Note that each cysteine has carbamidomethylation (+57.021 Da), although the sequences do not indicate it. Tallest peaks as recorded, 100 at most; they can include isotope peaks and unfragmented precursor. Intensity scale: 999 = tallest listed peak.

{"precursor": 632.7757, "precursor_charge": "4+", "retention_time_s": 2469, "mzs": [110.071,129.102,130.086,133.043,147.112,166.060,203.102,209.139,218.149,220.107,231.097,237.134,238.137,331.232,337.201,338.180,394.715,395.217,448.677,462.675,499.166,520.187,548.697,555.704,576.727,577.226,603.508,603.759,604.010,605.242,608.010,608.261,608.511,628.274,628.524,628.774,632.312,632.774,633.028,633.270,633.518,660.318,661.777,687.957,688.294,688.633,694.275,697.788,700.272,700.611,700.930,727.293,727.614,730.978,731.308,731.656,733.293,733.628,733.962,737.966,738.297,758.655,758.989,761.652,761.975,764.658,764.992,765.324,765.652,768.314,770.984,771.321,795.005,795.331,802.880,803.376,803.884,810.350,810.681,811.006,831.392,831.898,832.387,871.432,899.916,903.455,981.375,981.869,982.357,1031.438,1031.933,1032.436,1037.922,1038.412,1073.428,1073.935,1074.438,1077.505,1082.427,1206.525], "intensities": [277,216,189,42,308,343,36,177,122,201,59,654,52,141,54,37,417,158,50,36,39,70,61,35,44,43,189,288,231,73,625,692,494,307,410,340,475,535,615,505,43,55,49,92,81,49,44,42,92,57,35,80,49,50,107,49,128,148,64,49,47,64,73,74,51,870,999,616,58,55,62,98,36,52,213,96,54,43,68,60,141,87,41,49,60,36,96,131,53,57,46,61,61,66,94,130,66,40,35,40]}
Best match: [Acetyl]-HTECCHGDLLECADDRADLAK [high]
PTMs: acetylation on the N-terminus; Theoretical neutral mass: 2527.0526 Da; Mass error: +8.3 ppm; Intensity explained: 24%; Source protein: Albumin (ALB, P02768); Taxon: Homo sapiens; Order not fixed by the main ion series: H1-C5, D8-A13, R16-D18
Matched peaks: 147.112 [y1], 218.149 [y2], 331.232 [y3], 337.201 [y6^2], 394.715 [y7^2], 903.455 [y8], 802.880 [y14^2], 831.392 [y15^2], 899.916 [y16^2], 770.984 [b19^3], 129.102 [y1-H2O], 130.086 [y1-NH3], 628.274 [prec-H2O^4], 110.071 [imm. H], 133.043 [imm. C(cam)], 395.217 [y7^2 isotope], 628.524 [prec-H2O^4 isotope], 628.774 [prec-H2O^4 2nd isotope], 771.321 [b19^3 isotope], 803.376 [y14^2 isotope], 803.884 [y14^2 2nd isotope], 831.898 [y15^2 isotope]

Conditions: The sample was taken from Homo sapiens. Peptides were fragmented with HCD.